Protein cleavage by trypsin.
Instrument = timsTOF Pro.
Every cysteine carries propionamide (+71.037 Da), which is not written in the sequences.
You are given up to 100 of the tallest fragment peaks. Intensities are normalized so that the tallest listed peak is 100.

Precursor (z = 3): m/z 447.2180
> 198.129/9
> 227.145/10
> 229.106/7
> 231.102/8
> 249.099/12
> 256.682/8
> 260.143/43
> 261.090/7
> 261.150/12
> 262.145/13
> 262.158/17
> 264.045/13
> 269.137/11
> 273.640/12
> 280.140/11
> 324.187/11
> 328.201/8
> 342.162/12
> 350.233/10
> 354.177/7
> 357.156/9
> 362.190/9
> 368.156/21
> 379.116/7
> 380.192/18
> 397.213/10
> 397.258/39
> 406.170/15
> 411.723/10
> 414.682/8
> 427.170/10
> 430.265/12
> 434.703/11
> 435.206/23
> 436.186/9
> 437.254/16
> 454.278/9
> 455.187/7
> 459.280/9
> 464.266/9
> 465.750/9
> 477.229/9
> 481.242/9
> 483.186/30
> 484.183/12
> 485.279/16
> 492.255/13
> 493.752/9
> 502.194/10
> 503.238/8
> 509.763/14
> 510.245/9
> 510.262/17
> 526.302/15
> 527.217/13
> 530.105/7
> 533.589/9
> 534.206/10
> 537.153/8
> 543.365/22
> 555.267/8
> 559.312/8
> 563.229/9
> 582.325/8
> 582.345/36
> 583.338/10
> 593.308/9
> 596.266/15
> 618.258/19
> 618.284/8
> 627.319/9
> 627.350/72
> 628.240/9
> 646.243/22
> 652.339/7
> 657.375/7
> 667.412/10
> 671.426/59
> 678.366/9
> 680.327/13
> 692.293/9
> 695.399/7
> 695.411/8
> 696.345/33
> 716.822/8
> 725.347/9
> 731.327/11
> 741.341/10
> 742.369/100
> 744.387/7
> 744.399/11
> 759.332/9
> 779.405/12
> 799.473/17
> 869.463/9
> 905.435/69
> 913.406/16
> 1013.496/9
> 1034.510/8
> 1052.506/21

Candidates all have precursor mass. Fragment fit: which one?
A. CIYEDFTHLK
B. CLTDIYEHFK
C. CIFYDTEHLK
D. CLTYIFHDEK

C, namely CIFYDTEHLK. Ion types: b and y; matched: 2 for A, 1 for B, 7 for C and 1 for D.

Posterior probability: 99%
Interpreted peaks: a2 (260.14), internal-TEH (368.16), internal-EHL (380.19), y3 (397.26), b3 (435.21), internal-TEHL (481.24), internal-DTEH (483.19), y4 (526.30), internal-FYDT (527.22), y5 (627.35), y6-NH3 (725.35), y6 (742.37), y7 (905.44), y8-H2O (1034.51), y8 (1052.51)